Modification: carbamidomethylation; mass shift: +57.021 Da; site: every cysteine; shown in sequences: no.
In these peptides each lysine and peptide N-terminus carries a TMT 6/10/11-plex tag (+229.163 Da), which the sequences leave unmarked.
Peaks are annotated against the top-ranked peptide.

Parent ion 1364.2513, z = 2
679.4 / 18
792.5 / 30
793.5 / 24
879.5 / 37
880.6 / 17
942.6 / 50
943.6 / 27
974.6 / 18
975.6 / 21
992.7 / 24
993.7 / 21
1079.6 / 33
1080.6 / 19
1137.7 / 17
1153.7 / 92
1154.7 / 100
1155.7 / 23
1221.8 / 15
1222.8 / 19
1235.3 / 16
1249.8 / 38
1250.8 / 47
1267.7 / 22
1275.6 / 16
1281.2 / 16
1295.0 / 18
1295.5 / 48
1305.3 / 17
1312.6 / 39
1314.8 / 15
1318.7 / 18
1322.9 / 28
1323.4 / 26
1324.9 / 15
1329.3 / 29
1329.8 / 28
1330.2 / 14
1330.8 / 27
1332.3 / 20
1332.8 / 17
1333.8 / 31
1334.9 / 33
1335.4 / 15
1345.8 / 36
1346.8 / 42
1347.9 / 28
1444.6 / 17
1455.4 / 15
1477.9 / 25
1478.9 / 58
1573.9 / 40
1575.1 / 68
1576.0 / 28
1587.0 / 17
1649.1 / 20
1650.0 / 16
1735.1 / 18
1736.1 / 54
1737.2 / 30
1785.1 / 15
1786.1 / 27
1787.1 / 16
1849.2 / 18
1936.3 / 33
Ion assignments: 1154.7 is y10+ | 1478.9 is y13+ | 1736.1 is y16+ | 942.6 is y8+ | 1250.8 is y11-NH3+ | 1346.8 is b12-NH3+ or y12-H2O+ | 1573.9 is b14+ | 1249.8 is b11+ | 879.5 is b7+ | 1345.8 is b12-H2O+ | 1079.6 is b9+ | 1936.3 is y18+ | 1737.2 is y16+ iso1 | 792.5 is b6+ | 943.6 is y8+ iso1 | 1786.1 is b16+ | 992.7 is b8+ | 1155.7 is y10+ iso1 | 1267.7 is y11+ | 975.6 is b8-NH3+ | 1649.1 is y15+ | 1080.6 is b9+ iso1 | 974.6 is b8-H2O+ | 679.4 is b5+ | 1849.2 is y17+ | 880.6 is b7+ iso1 | 1137.7 is y10-NH3+ | 1787.1 is b16+ iso1 | 1650.0 is y15+ iso1 | 1221.8 is a11+
Rank 1: FSTGGLSISGLNPLPN[Deamidated]PSYLLPPR
Confidence: 80%
Precursor neutral mass: 2726.488 Da

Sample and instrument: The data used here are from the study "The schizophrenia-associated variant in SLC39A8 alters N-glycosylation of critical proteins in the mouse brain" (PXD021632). The sample material stems from Mus musculus. Recorded for this sample: material: cerebral cortex; time: adult; extract: N-glycopeptides (HILIC and multi-lectin enrichment, PNGase F deglycosylated); fraction: 15. The digesting enzyme was trypsin. MS/MS on Orbitrap Fusion Lumos, fragmentation by CID. Low-resolution MS/MS; allow 0.5 m/z on fragment masses.